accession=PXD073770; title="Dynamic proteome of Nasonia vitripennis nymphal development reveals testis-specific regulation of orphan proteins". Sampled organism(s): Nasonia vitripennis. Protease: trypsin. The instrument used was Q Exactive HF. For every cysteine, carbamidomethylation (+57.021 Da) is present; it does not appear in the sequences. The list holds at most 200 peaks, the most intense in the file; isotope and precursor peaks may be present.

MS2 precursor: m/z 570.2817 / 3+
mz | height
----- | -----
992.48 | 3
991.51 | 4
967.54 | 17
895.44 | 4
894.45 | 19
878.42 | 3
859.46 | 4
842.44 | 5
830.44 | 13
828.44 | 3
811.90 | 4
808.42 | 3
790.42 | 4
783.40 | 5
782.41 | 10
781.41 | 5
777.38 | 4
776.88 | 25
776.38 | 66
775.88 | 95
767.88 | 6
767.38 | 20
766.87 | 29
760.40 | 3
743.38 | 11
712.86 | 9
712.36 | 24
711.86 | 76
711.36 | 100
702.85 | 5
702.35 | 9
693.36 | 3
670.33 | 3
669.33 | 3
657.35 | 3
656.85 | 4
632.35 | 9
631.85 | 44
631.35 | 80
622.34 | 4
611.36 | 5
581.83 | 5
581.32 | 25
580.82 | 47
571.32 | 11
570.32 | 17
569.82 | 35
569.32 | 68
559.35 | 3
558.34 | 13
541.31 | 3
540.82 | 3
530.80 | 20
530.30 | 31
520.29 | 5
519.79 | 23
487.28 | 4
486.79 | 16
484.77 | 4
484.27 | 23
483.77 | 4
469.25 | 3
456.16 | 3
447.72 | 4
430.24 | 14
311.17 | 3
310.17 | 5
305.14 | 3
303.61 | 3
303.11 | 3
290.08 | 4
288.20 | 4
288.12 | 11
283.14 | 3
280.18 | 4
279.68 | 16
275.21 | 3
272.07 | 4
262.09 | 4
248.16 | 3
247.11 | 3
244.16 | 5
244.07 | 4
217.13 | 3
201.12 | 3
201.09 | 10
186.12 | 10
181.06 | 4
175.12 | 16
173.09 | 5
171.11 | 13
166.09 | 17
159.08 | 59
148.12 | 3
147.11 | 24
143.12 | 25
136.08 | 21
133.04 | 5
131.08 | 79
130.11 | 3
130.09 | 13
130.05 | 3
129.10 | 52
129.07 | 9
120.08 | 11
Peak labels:
y12²⁺ 711.36
y13²⁺ 775.88
y11²⁺ 631.35
a2 131.08
y12²⁺+i 711.86
y13²⁺+i 776.38
b2 159.08
y10²⁺ 580.82
y11²⁺+i 631.85
y9²⁺ 530.30
y13-H2O²⁺ 766.87
y10²⁺+i 581.32
y13²⁺+2i 776.88
y12²⁺+2i 712.36
y13-H2O²⁺+i 767.38
y9²⁺+i 530.80
y8²⁺ 486.79
y4²⁺ 279.68
y1 175.12
y7²⁺ 430.24
y4 558.34
b3 288.12
y6-NH3 743.38
internal AE 201.09
y11²⁺+2i 632.35
y12-H2O²⁺ 702.35
y13-H2O²⁺+2i 767.88
y7-NH3 842.44
y10²⁺+2i 581.83
imm(C(cam)) 133.04
y12-H2O²⁺+i 702.85
internal AE-CO 173.09
y13²⁺+3i 777.38
internal EC 290.08
y11-H2O²⁺ 622.34
internal CT-H2O 244.07
y2 288.20
internal EC-H2O 272.07
y4²⁺+i 280.18
internal CT 262.09
y7 859.46
y4-NH3 541.31
y4+i 559.35
y6 760.40
internal SI 201.12
Best hit: SAECTTSIVSDNRIR (99%)
Modified residues: only the fixed ones | Molecular formula: C67H117N23O27S | Mass error: +1.3 ppm | Matched intensity: 64% | Residues whose order the peaks leave open: S1-A2, S10-D11, N12-R13